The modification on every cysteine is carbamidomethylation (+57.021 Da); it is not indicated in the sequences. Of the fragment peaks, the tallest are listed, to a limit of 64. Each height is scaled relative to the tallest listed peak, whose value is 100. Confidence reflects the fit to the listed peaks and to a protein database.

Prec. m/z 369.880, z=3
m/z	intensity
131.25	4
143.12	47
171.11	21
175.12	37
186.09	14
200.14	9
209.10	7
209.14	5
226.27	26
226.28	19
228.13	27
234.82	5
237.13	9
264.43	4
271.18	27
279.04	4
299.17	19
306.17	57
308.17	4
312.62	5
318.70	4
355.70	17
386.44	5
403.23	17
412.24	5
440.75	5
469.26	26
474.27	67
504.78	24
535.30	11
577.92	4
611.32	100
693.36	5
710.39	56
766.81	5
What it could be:
#1 VAGGIVHALDR - high, 99%
Elemental formula: C48H82N16O14
Calculated monoisotopic mass: 1106.6196 Da
Matched intensity: 82%
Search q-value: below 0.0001
Protein's organism: Chlamydomonas reinhardtii
Neutral mass: 1106.618 Da
Assigned peaks:
131.25	4	unknown
143.12	47	a2
171.11	21	b2
175.12	37	y1
186.09	14	int AGG
200.14	9	a3
209.10	7	int HA
209.14	5	int VH-CO
226.27	26	unknown
226.28	19	unknown
228.13	27	b3
234.82	5	unknown
237.13	9	int VH
264.43	4	unknown
271.18	27	unknown
279.04	4	unknown
299.17	19	int AGGI
306.17	57	y5^2
308.17	4	int VHA
312.62	5	unknown
318.70	4	unknown
355.70	17	y6^2
386.44	5	unknown
403.23	17	y3
412.24	5	y7^2
440.75	5	y8^2
469.26	26	y9^2
474.27	67	y4
504.78	24	y10^2
535.30	11	unknown
577.92	4	unknown
611.32	100	y5
693.36	5	y6-NH3
710.39	56	y6
766.81	5	unknown

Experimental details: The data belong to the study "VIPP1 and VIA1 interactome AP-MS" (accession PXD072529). The study covers Synechocystis sp. PCC 6803 and Chlamydomonas reinhardtii. Conditions of this sample: extract: co-immunoprecipitation eluate, in-gel trypsin digest. Proteolysis: trypsin. Fragmentation: HCD.